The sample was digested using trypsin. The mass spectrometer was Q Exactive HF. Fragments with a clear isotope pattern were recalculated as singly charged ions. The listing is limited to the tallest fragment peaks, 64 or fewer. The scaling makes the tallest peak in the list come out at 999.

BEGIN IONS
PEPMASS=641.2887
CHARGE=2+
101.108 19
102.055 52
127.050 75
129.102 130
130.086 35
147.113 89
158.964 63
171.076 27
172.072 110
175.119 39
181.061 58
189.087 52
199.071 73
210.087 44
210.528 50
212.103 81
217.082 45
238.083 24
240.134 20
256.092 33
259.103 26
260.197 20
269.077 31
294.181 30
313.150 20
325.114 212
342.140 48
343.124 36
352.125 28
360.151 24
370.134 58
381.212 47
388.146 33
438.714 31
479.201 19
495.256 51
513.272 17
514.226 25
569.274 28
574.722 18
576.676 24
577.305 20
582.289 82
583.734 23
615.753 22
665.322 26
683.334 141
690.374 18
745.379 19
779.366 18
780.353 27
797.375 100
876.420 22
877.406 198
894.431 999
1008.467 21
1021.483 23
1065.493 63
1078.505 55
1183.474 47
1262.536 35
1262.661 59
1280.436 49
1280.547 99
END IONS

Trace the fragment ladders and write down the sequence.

Given a precursor m/z of 641.2887 and a charge of 2+, the neutral mass equals 1280.563 Da.

The y ladder begins at 19.018 (water plus a proton) and is read from the C-terminus:
y1 147.113: +128.095 = K
y2 294.181: +147.068 = F
y3 381.212: +87.031 = S
y4 495.256: +114.044 = N
y5 582.289: +87.033 = S
y6 683.334: +101.045 = T
y7 797.375: +114.041 = N
y8 894.431: +97.056 = P
y9 1008.467: +114.036 = N
y10 1065.493: +57.026 = G
Subtracting the last y ion from MH+: 216.08 = perhaps C + L/I, or D + T, or E + S (order unknown)

Beginning at a proton (1.007), read the b ions from the N-terminus:
b2 217.082: +216.075 = perhaps C + L/I, or D + T, or E + S (order unknown)
b4 388.146: +171.064 = perhaps G + N (order unknown)

Result: [216.075]GNPNTSNSFK, incomplete where a mass is shown.

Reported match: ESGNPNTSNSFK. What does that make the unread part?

216.075 Da is ES, whose residues add up to 216.075.
The whole peptide comes to 1280.563 Da, against 1280.563 measured.

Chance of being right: 99%
Interpreted peaks: imm. K 101.108, a1 102.055, y1-H2O 129.102, y1-NH3 130.086, y1 147.113, int. GN 172.072, a2 189.087, b2-H2O 199.071, int. NP 212.103, b2 217.082, b3-H2O 256.092, int. SGN 259.103, y2 294.181, int. PNT 313.150, a4 360.151, b4-H2O 370.134, y3 381.212, b4 388.146, y8-H2O^2 438.714, y4 495.256, int. PNTSN 514.226, y5 582.289, y6-H2O 665.322, y6 683.334, y7-H2O 779.366, y7-NH3 780.353, y7 797.375, y8-H2O 876.420, y8-NH3 877.406, y8 894.431, y9 1008.467, y10 1065.493